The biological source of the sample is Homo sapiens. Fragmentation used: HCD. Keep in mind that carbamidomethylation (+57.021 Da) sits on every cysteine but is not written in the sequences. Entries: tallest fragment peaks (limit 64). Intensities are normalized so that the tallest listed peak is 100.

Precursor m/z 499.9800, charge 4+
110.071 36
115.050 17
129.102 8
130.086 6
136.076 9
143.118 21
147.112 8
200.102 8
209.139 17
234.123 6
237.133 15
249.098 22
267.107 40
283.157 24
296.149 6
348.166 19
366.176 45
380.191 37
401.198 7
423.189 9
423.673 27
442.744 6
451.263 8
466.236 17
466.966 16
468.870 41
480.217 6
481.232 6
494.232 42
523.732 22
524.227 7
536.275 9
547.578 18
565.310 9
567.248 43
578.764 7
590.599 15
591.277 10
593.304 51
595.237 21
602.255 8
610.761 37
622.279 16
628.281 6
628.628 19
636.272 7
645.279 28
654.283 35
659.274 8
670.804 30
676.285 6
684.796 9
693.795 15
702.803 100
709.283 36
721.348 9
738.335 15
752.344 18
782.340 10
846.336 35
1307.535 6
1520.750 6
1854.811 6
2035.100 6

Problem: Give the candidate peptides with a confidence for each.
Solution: GGLEHVPSSSSIHNGDM(+15.99)EK
Posterior probability: 99%

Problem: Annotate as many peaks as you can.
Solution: Imm-H = 110.071; b2 = 115.050; y1-18 = 129.102; y1-17 = 130.086; y1 = 147.112; internal HV-28 = 209.139; internal HV = 237.133; internal EH-18 = 249.098; internal EH = 267.107; internal EHV-18 = 348.166; internal EHV = 366.176; b8-18^2+ = 380.191; y3 = 423.189; y7^2+ = 423.673; a5 = 466.236; y13^3+ = 468.870; y8^2+ = 480.217; b5 = 494.232; y9^2+ = 523.732; y15^3+ = 547.578; a6 = 565.310; y10^2+ = 567.248; y11-64^2+ = 578.764; y16^3+ = 590.599; b6 = 593.304; y5 = 595.237; y11-17^2+ = 602.255; y11^2+ = 610.761; y12-64^2+ = 622.279; y17^3+ = 628.281; y12-18^2+ = 645.279; y12^2+ = 654.283; y13-64^2+ = 670.804; y13-18^2+ = 693.795; y13^2+ = 702.803; y6 = 709.283; b15-18^2+ = 721.348; y14^2+ = 752.344; y7-64 = 782.340; y7 = 846.336; y12 = 1307.535

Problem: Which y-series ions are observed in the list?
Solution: y1, y3, y5, y6, y7, y8, y9, y10, y11, y12, y13, y14, y15, y16 and y17.

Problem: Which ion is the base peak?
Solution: m/z 702.803 corresponds to y13^2+, i.e. the last 13 residues (PSSSSIHNGDMEK), charge 2+.

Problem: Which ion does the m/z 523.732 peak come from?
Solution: m/z 523.732 represents y9^2+, namely the last 9 residues (SIHNGDMEK), charge 2+.

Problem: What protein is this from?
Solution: BCL2/adenovirus E1B 19 kDa protein-interacting protein 3-like (BNIP3L, O60238), residues 55 to 73.